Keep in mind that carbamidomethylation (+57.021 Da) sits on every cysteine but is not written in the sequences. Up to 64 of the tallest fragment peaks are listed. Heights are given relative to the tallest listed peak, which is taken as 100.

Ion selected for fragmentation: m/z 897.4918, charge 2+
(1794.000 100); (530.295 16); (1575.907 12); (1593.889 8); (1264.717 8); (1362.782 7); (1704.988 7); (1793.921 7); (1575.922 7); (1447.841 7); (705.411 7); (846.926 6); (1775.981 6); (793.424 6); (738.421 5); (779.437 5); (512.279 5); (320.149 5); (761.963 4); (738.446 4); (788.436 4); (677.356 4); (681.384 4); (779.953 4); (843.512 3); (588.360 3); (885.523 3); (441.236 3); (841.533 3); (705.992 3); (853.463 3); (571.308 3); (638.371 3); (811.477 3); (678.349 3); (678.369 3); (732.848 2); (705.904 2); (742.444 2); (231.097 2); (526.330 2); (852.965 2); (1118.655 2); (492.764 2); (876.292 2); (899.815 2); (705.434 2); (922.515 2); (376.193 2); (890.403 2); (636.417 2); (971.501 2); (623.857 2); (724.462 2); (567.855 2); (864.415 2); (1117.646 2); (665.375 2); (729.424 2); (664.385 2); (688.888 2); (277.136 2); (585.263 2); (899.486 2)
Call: KLTGKDVVFEFPITEA (90%)
Intensity explained: 23% | Organism: Arabidopsis thaliana | Neutral mass: 1792.969 Da
Matched peaks: y5+ = 530.295; b14+ = 1575.907; b11+ = 1264.717; b14-H2O++ = 779.437; y5-H2O+ = 512.279; y3+ = 320.149; b14++ = 788.436; y6+ = 677.356; b12++ = 681.384; b8+ = 841.533; b15++ isotope = 853.463; b7+ = 742.444; b15++ = 852.965; b10+ isotope = 1118.655; b11-H2O++ = 623.857; b10+ = 1117.646; b13-NH3++ = 729.424

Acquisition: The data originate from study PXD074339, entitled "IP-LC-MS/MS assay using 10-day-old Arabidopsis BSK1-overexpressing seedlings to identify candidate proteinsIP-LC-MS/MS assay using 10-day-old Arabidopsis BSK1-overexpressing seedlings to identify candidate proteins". Derived from Arabidopsis thaliana. Sample conditions: material: seedlings; time: 10 days; extract: anti-GFP immunoprecipitation. Enzymatic digestion was performed using trypsin. MS instrument: timsTOF Pro | fragmentation: CID.